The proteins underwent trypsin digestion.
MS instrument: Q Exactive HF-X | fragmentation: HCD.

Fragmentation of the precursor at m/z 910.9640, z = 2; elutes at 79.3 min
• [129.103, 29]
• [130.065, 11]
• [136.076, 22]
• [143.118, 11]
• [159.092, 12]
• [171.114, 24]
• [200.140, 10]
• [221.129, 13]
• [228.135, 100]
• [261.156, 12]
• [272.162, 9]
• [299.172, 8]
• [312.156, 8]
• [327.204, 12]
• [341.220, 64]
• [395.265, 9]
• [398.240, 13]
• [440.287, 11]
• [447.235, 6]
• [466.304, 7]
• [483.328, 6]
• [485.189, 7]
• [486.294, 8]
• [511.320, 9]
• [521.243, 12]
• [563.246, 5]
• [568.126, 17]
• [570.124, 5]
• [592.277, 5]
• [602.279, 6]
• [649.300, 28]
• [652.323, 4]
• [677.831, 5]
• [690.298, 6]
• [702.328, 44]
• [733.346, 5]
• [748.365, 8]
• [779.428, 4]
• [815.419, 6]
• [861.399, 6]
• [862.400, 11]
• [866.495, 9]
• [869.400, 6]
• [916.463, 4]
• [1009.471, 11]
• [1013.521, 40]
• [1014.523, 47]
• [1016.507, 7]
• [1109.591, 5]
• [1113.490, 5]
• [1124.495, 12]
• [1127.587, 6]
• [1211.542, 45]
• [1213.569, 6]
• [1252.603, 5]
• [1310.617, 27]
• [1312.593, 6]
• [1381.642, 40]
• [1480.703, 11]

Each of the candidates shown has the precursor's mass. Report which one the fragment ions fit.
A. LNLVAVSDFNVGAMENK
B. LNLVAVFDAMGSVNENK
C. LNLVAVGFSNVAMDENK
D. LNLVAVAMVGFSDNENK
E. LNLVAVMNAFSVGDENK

Option: A; peptide: LNLVAVSDFNVGAMENK. The matched b and y ions number 16 for A, 9 for B, 9 for C, 10 for D and 9 for E.

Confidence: secure, 99%
Annotated peaks:
  261.156 y2
  521.243 y4
  592.277 y5
  649.300 y6
  748.365 y7
  862.400 y8
  1009.471 y9
  1124.495 y10
  1211.542 y11
  1310.617 y12
  1381.642 y13
  1480.703 y14
  228.135 b2
  341.220 b3
  440.287 b4
  511.320 b5
  129.103 y1-H2O
  200.140 a2
  483.328 a5
  143.118 int(VA-CO)
  171.114 int(VA)
  327.204 int(NLV)
  398.240 int(NLVA)